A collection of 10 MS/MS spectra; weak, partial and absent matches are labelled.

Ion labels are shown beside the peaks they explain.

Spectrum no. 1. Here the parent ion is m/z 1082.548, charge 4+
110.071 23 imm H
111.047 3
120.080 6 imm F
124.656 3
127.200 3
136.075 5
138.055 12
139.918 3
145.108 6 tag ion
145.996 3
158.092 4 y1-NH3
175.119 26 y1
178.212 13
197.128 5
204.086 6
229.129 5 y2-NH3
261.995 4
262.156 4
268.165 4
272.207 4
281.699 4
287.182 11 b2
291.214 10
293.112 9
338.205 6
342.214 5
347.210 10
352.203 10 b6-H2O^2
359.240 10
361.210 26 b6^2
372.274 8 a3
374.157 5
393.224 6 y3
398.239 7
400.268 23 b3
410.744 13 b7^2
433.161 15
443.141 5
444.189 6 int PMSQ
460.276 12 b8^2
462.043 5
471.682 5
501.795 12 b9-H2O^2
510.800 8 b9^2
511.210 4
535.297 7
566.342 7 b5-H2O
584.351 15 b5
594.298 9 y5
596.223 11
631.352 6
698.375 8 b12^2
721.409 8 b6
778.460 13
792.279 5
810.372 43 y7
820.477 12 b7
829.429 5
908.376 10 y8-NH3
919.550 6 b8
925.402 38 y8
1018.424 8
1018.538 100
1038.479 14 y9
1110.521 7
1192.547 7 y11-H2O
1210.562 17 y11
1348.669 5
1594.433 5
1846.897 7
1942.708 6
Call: (+144.10)-AALPSHVVTM(+15.99)LDNFPTNLHPMSQLSAAITALN(+0.98)SESNFAR (confidence 75%); alternatively (+144.10)-AALPSHVVTMLDNFPTNLHPM(+15.99)SQLSAAITALN(+0.98)SESNFAR (confidence 10%); alternatively something else (confidence 15%)
Localization is not certain.
Protein: Citrate synthase, mitochondrial (Cs, Q9CZU6)
Protein positions: 145-183
Protein's organism: Mus musculus

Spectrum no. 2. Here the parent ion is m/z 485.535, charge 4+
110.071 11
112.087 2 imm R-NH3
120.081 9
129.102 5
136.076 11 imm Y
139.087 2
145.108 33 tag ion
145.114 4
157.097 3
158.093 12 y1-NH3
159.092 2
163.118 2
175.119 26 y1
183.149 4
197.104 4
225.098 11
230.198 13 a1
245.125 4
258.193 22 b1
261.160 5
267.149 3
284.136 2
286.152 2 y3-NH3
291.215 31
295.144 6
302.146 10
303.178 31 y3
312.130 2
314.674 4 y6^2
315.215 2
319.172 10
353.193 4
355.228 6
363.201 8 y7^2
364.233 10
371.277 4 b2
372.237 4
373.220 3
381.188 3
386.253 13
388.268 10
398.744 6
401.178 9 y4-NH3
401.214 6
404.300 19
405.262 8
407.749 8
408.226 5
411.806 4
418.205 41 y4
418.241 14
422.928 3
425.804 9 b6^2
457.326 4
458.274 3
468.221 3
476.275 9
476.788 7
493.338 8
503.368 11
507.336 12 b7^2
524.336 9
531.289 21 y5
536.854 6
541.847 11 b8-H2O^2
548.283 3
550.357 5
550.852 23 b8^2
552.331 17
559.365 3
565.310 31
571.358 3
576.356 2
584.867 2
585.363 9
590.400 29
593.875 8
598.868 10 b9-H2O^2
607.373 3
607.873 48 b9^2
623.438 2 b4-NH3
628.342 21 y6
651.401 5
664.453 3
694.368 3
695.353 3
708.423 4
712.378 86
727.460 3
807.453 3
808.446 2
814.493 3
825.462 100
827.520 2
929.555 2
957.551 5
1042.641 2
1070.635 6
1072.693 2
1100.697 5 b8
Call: (+144.10)-ILIRPLYSNPPLN(+0.98)GAR (confidence 99%)
Molecular formula: C86[13C]3H147N24[15N]O23
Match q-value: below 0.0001
Protein: Aspartate aminotransferase, mitochondrial (Got2, P05202)
Protein positions: 310-325
Protein's organism: Mus musculus
Order taken from the database: I3-L6, G14-A15

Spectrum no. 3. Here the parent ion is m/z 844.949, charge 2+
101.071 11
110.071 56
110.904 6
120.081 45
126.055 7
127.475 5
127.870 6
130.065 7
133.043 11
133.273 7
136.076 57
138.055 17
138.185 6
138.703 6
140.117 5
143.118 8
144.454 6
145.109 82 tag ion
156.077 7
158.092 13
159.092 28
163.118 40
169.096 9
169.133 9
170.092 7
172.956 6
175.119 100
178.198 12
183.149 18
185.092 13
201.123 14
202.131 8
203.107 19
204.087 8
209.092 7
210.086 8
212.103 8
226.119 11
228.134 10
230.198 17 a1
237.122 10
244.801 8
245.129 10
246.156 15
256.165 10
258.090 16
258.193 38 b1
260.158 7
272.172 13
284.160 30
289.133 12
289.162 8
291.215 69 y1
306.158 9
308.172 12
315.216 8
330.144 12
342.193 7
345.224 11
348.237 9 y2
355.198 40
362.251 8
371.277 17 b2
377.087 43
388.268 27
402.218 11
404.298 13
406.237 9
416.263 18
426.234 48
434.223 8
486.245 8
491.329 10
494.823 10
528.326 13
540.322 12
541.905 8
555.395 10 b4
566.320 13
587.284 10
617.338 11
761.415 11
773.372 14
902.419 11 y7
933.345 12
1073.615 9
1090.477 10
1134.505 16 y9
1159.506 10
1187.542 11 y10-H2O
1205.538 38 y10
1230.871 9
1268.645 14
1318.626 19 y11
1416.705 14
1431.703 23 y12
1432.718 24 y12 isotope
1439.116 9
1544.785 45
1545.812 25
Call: (+144.10)-LLLATMESMNAGK(+144.10) plus a sodium ion in place of a proton (+21.982 Da), site not determined (confidence 90%)
Protein: Aldehyde dehydrogenase, cytosolic 1 (Aldh1a7, O35945)
Protein positions: 101-113
Protein's organism: Mus musculus

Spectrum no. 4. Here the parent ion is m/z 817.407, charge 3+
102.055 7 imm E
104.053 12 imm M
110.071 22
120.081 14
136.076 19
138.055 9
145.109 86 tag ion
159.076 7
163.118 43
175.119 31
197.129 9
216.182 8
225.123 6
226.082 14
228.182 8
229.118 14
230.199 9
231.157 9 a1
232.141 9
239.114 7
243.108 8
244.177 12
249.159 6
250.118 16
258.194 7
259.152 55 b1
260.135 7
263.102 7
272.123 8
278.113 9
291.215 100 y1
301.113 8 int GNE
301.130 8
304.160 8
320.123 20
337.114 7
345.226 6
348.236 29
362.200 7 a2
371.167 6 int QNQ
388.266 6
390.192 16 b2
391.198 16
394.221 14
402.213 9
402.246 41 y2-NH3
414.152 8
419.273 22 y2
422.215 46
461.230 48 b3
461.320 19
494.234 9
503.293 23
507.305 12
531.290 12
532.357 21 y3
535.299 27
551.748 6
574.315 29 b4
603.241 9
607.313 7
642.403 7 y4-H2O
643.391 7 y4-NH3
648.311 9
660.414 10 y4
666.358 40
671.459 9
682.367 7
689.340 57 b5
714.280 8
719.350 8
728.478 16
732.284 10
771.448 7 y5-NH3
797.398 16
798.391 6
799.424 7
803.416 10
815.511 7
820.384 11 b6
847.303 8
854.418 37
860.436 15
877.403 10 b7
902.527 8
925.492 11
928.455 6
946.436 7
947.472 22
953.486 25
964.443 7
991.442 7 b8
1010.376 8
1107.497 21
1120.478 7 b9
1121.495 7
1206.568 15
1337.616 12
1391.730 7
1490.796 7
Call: (+144.10)-NMALDMGNEIDAQNQQIQK(+144.10) picked at isotope +1 (confidence 98%)
Molecular formula: C95[13C]6H169N29[15N]2O35S2
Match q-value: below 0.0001
Protein: Synaptosomal-associated protein 23 (Snap23, O09044)
Protein positions: 167-185
Protein's organism: Mus musculus
Order taken from the database: I10-Q15

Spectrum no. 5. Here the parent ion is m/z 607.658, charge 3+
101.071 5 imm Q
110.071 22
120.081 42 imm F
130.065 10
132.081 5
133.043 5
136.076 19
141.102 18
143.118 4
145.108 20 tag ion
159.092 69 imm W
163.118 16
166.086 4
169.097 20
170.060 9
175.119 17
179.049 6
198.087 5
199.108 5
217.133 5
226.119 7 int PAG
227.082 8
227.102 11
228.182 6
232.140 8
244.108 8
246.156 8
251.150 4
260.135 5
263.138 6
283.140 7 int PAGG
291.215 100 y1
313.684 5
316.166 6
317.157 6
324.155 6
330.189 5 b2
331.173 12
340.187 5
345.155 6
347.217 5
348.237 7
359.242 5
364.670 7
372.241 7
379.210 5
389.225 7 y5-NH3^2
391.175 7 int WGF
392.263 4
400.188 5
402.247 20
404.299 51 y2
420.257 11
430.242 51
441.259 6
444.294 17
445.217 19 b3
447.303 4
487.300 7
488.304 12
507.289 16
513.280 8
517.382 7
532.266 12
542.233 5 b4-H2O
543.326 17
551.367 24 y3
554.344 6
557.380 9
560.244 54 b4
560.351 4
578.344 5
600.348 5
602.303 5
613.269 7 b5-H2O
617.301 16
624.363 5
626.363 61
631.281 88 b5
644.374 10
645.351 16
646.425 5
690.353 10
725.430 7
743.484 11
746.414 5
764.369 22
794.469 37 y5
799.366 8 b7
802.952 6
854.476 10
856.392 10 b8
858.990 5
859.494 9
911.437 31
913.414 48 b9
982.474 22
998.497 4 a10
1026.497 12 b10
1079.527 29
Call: (+144.10)-GQDDAPAGGIWGFIK(+144.10) picked at isotope +1 (confidence 99%)
Molecular formula: C78[13C]6H126N20[15N]2O23
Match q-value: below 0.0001
Protein: Protein PRRC1 (Prrc1, Q3UPH1)
Protein positions: 202-216
Protein's organism: Mus musculus
Order taken from the database: G1-Q2, P6-A7, W11-G12

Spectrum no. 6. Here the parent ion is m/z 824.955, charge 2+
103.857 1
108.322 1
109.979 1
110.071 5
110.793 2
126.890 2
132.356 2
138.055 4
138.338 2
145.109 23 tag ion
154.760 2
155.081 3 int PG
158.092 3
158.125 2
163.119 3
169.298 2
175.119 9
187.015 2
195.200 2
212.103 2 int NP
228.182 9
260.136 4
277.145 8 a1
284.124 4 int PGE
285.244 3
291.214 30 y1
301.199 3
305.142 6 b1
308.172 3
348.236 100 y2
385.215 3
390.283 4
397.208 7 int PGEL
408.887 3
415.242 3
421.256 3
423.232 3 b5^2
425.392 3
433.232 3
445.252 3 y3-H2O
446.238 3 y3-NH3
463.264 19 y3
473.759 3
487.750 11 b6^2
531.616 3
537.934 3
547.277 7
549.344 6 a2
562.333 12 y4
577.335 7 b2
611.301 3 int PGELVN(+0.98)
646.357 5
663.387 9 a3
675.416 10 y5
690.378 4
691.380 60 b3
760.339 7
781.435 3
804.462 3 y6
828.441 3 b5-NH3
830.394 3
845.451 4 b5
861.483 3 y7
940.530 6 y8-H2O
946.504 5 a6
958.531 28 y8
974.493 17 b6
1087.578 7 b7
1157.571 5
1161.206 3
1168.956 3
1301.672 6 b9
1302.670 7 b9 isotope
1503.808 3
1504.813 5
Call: (+144.10)-C(+57.02)K(+144.10)NPGELVN(+0.98)GK(+144.10) (confidence 99%)
Molecular formula: C62[13C]9H121N18[15N]3O21S
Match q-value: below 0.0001
Protein: Zona pellucida sperm-binding protein 3 receptor (Zp3r, Q60736)
Protein positions: 96-106
Protein's organism: Mus musculus
Order taken from the database: none

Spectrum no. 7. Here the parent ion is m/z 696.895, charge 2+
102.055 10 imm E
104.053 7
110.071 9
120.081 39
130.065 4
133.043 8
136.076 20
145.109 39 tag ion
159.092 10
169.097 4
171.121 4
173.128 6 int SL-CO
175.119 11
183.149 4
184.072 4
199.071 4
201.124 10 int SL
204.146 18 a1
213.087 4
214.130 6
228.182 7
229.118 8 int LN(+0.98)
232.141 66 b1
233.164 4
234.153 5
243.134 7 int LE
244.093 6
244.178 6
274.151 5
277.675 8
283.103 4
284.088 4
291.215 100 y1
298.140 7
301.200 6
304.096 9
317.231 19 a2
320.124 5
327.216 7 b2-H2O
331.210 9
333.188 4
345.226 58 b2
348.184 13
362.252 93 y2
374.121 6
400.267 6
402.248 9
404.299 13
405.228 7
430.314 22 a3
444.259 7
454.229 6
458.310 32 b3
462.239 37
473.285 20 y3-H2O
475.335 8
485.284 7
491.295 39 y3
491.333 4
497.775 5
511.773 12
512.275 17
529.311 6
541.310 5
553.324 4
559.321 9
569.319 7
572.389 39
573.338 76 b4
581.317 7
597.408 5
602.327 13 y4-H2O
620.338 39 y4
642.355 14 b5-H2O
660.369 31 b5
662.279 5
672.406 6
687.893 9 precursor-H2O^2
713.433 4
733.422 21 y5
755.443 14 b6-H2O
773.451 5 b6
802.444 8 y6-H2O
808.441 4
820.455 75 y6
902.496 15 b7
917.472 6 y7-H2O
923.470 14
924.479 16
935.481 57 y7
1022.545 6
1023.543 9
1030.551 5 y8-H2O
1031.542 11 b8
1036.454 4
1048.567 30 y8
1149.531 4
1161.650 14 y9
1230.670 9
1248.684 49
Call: (+144.10)-SLLN(+0.98)SLEEAK(+144.10) (confidence 99%)
Molecular formula: C55[13C]6H105N13[15N]2O21
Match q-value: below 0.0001
Protein: Clusterin (Clu, Q06890)
Protein positions: 68-77
Protein's organism: Mus musculus
Order taken from the database: none

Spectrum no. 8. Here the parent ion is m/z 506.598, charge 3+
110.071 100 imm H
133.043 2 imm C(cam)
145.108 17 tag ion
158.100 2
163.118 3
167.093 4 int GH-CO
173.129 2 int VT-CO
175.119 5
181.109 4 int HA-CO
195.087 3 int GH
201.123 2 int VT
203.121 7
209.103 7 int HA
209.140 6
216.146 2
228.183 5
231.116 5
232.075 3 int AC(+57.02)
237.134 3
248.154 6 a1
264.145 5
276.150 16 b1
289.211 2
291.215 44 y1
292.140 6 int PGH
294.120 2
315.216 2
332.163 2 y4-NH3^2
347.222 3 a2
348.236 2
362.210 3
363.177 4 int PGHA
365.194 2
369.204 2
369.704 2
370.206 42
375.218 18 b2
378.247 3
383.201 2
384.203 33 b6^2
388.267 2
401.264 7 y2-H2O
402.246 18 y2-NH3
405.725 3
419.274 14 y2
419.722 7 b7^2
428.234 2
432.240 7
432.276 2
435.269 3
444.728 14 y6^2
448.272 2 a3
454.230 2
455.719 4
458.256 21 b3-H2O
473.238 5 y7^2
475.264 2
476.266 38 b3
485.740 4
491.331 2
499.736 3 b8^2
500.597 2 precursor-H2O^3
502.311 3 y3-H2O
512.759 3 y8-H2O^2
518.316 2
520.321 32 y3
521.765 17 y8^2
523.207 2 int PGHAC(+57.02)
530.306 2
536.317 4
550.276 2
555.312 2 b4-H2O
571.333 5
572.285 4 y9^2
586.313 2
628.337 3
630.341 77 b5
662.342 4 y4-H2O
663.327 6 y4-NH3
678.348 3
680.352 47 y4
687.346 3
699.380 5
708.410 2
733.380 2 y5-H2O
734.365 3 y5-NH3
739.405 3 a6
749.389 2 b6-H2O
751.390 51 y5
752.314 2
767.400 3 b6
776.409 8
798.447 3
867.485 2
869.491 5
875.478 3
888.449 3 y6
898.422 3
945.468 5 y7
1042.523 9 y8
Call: (+144.10)-MVTPGHAC(+57.02)TQK(+144.10) (confidence 99%)
Molecular formula: C58[13C]6H108N18[15N]2O18S2
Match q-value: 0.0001
Termini: one end was not made by the enzyme
Order taken from the database: none

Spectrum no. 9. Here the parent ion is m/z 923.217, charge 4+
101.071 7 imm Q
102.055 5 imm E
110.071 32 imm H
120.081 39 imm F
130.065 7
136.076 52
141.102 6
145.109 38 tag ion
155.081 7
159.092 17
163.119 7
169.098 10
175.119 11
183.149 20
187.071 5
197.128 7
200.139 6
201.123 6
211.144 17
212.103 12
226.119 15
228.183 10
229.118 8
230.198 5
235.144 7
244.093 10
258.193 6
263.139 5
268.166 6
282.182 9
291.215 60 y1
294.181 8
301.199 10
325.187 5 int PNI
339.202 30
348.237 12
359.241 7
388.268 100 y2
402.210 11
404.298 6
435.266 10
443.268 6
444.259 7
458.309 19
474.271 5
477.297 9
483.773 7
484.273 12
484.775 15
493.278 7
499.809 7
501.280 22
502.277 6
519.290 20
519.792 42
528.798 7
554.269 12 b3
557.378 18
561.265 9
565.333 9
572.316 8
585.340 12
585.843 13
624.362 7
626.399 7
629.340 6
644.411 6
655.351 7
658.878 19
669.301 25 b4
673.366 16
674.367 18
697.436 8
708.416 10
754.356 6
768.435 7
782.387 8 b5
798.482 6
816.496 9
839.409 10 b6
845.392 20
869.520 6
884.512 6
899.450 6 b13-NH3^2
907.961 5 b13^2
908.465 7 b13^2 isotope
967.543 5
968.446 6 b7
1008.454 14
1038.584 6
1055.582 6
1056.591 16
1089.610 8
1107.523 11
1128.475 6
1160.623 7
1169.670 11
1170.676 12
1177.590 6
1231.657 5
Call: (+144.10)-FFDDLGEENLFAK(+144.10)PNIFC(+57.02)HFTQGIGDPK(+144.10) picked at isotope +1 (confidence 80%); alternatively something else (confidence 20%)

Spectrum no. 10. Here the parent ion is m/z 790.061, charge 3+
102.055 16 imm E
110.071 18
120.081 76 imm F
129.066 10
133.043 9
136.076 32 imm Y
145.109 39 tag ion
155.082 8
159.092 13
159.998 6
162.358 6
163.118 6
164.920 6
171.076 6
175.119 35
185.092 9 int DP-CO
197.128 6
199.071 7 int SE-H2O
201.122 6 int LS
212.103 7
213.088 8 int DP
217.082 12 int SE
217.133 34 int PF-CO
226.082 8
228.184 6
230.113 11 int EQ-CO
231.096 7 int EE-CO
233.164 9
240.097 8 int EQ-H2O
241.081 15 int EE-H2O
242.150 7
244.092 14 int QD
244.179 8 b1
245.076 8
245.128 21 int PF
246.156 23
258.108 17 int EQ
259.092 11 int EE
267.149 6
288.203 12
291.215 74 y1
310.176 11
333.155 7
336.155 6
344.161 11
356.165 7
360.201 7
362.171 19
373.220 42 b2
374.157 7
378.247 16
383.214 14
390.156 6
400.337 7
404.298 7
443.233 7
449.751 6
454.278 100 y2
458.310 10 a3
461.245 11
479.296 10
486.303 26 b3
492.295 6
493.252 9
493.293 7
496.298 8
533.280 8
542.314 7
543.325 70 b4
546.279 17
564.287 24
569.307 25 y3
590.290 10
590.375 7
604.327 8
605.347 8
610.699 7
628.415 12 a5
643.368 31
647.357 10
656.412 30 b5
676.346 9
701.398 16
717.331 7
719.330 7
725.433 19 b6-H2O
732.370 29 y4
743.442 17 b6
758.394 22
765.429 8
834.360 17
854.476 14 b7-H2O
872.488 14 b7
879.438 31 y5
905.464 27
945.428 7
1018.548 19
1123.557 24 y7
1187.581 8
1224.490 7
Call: (+144.10)-VELGLSEEQDPFFYDYK(+144.10) picked at isotope +1 (confidence 99%)
Molecular formula: C105[13C]6H159N21[15N]2O34
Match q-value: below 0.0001
Protein: Ankyrin repeat and MYND domain-containing protein 1 (Ankmy1, Q8C0W1)
Protein positions: 130-146
Protein's organism: Mus musculus
Order taken from the database: E8-D10, P11-F12

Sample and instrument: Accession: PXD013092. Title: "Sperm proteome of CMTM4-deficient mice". The specimen is from Mus musculus. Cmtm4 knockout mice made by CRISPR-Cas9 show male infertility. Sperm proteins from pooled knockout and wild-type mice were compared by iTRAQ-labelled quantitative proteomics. Conditions of this sample: material: sperm; itraq mix: Cmtm4 knockout and wild type. Proteolysis: trypsin. The measurements were made on Q Exactive.